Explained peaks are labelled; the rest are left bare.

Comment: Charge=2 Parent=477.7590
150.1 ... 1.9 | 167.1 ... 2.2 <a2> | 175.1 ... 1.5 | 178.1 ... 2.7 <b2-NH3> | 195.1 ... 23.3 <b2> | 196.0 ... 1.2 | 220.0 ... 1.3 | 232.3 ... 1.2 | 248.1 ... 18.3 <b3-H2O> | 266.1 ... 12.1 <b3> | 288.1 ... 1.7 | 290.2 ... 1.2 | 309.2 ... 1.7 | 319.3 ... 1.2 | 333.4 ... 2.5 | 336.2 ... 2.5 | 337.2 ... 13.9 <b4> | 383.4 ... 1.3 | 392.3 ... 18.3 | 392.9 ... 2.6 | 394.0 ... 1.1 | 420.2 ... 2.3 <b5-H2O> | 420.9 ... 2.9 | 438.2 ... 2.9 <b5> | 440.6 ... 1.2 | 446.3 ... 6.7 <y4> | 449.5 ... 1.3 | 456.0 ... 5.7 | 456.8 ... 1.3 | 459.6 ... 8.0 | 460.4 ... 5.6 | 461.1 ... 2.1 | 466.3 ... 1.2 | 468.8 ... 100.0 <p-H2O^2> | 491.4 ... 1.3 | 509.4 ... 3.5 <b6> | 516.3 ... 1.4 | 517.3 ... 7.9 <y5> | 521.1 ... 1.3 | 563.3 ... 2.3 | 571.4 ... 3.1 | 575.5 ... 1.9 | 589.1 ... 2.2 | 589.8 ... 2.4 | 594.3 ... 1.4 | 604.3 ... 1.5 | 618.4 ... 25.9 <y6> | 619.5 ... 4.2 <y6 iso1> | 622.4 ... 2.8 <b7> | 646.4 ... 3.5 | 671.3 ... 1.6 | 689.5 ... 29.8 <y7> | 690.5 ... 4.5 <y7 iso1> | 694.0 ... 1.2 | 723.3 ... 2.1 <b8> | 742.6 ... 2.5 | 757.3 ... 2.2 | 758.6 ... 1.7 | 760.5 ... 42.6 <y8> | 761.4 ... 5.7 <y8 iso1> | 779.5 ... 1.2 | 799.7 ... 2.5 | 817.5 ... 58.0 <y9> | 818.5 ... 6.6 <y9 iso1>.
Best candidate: HGAATALTGR, probability 99%
Formula: C39H67N15O13 | Explained intensity: 78% | Bonds covered: 8 of 9 | Observed mass: 953.503 Da | Order not fixed by the main ion series: G9-R10

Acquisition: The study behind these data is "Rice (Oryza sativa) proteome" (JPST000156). The sample was taken from Oryza sativa. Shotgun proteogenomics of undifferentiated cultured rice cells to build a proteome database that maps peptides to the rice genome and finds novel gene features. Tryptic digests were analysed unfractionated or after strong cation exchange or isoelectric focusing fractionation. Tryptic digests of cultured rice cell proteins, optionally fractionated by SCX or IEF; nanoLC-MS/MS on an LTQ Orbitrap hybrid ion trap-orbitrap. Conditions of this sample: material: undifferentiated cultured cells; extract: tryptic digest. The proteins had been digested by trypsin. Instrument: LTQ Orbitrap. MS2 resolution: low (0.5 m/z tolerance).